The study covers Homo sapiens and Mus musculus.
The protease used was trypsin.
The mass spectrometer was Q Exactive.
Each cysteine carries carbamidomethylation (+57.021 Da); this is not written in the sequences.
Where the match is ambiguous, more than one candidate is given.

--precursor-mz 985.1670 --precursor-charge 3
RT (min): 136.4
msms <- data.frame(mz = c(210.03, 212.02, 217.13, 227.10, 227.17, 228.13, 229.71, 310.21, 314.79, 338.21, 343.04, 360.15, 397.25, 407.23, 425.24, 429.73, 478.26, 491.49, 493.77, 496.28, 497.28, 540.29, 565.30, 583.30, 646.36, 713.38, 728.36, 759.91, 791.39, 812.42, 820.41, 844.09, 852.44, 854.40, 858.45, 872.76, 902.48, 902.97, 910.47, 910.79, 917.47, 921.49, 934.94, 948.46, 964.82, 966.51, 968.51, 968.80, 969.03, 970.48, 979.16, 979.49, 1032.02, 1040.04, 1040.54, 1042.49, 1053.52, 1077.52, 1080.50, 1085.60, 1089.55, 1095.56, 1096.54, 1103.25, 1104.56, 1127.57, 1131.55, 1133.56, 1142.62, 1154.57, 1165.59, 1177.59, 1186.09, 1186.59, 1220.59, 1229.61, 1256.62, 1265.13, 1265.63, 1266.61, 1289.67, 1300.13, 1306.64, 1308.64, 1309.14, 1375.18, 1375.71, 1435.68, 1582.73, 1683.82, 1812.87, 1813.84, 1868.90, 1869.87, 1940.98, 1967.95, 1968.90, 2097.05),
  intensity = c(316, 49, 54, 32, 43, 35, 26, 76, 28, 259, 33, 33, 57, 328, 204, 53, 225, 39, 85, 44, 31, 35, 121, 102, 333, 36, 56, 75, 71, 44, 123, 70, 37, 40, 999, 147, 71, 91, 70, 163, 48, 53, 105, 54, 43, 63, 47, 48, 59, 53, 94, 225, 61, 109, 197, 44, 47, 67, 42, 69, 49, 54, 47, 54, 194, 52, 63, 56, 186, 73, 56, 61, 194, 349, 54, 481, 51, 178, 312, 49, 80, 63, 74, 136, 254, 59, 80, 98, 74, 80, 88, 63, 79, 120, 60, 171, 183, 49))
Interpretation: (pyro)-QLLSASYEFQREFTQGVKPDWTIAR
Confidence: high
Chemical formula: C135H201N35O40
Bonds covered: 17 of 24
Precursor neutral mass: 2952.479 Da
Residues whose order the peaks leave open: Q1-L3, P19-D20, W21-R25
Peak identities: 858.45 -> y7, 1229.61 -> y20^2+, 1186.59 -> y19^2+ M+1, 646.36 -> y5, 407.23 -> b4-18, 1265.63 -> y21^2+ M+1, 338.21 -> b3, 1309.14 -> y22^2+ M+1, 478.26 -> b5-18, 979.49 -> p-17^3+, 425.24 -> b4, 1040.54 -> y17^2+ M+1, 1104.56 -> y18^2+, 1186.09 -> y19^2+, 1142.62 -> y10, 1265.13 -> y21^2+, 1967.95 -> b17, 872.76 -> y22^3+, 1308.64 -> y22^2+, 565.30 -> b6-18, 1040.04 -> y17^2+, 934.94 -> b16^2+, 583.30 -> b6, 1435.68 -> b12, 979.16 -> p-18^3+, 493.77 -> y8^2+, 1683.82 -> b14, 1868.90 -> b16, 310.21 -> a3, 759.91 -> y13^2+, 1306.64 -> b11, 1582.73 -> b13, 1154.57 -> b20^2+, 902.48 -> y15^2+, 1085.60 -> y9, 1300.13 -> y22-17^2+, 966.51 -> y16^2+, 1177.59 -> y19-17^2+, 397.25 -> a4, 728.36 -> b7-18, 1220.59 -> y20-18^2+, 1095.56 -> y18-18^2+, 429.73 -> y7^2+, 1256.62 -> y21-17^2+, 496.28 -> b5, 227.17 -> int. LL